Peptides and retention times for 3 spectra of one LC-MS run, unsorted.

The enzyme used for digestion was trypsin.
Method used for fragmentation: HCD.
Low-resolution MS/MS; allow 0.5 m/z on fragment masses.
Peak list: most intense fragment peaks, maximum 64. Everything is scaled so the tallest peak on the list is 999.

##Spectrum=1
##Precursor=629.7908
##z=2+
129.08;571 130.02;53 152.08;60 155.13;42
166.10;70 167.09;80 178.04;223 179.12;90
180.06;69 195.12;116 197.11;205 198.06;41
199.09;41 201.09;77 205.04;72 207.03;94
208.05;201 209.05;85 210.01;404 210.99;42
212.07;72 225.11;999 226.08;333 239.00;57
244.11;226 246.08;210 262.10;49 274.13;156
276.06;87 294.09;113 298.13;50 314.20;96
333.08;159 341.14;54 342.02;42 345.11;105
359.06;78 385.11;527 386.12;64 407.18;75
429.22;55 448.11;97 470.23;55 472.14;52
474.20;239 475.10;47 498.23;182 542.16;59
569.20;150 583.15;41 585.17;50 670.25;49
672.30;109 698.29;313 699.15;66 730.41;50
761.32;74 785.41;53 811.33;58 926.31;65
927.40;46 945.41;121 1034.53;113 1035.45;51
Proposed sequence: SHC[+57.0215]IAEIDKDA
Certainty: 99%
Assigned peaks: 197.11 (a2) | 205.04 (y2) | 207.03 (b2-18) | 208.05 (b2-17) | 225.11 (b2) | 333.08 (y3) | 385.11 (b3) | 386.12 (b3 isotope) | 448.11 (y4) | 470.23 (a4) | 498.23 (b4) | 569.20 (b5) | 670.25 (a6) | 672.30 (y6-18) | 698.29 (b6) | 699.15 (b6 isotope) | 761.32 (y7) | 811.33 (b7) | 926.31 (b8) | 927.40 (b8 isotope) | 1034.53 (y9) | 1035.45 (y9 isotope)
RT: 30.0 min

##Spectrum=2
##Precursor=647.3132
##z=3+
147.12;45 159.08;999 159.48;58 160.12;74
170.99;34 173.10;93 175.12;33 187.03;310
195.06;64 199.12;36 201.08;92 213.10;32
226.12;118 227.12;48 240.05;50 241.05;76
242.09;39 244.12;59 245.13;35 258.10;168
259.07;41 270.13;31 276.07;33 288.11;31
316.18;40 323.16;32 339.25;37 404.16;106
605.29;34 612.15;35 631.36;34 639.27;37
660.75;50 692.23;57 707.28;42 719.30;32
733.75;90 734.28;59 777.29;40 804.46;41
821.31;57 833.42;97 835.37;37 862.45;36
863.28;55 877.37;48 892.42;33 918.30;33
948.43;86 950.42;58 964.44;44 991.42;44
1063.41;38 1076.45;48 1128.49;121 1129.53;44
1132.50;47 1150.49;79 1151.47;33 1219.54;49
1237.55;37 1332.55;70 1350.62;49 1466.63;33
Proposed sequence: SVAESPQLHEEESLKEQ
Certainty: 99%
Assigned peaks: 147.12 (y1) | 159.08 (a2) | 187.03 (b2) | 240.05 (b3-18) | 258.10 (b3) | 276.07 (y2) | 404.16 (y3) | 733.75 (y12(2+)) | 777.29 (y13(2+)) | 862.45 (y7) | 877.37 (y15(2+)) | 991.42 (y8) | 1128.49 (y9) | 1129.53 (y9 isotope) | 1466.63 (y12)
RT: 35.6 min

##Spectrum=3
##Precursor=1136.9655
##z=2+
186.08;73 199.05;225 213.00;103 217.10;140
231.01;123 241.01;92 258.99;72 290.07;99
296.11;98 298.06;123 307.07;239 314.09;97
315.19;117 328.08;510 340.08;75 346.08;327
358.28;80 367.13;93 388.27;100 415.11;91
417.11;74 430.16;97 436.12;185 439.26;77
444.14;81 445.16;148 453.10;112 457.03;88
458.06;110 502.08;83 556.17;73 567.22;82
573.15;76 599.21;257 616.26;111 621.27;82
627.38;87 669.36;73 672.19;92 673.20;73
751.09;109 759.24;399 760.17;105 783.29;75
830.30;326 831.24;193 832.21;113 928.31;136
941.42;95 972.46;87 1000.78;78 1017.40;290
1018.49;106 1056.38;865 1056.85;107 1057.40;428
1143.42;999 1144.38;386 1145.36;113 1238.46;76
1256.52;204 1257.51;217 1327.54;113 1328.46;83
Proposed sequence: DTEVEEENALSPEAC[+57.0215]YEC[+57.0215]K
Certainty: 99%
Assigned peaks: 199.05 (b2-18) | 217.10 (b2) | 290.07 (y2-17) | 307.07 (y2) | 328.08 (b3-18) | 346.08 (b3) | 417.11 (a4) | 436.12 (y3) | 445.16 (b4) | 556.17 (b5-18) | 599.21 (y4) | 759.24 (y5) | 760.17 (y5 isotope) | 830.30 (y6) | 831.24 (y6 isotope) | 928.31 (b8-18) | 1017.40 (b9) | 1018.49 (b9 isotope) | 1056.38 (y8) | 1143.42 (y9) | 1144.38 (y9 isotope) | 1238.46 (y10-18) | 1256.52 (y10) | 1327.54 (y11) | 1328.46 (y11 isotope)
RT: 45.2 min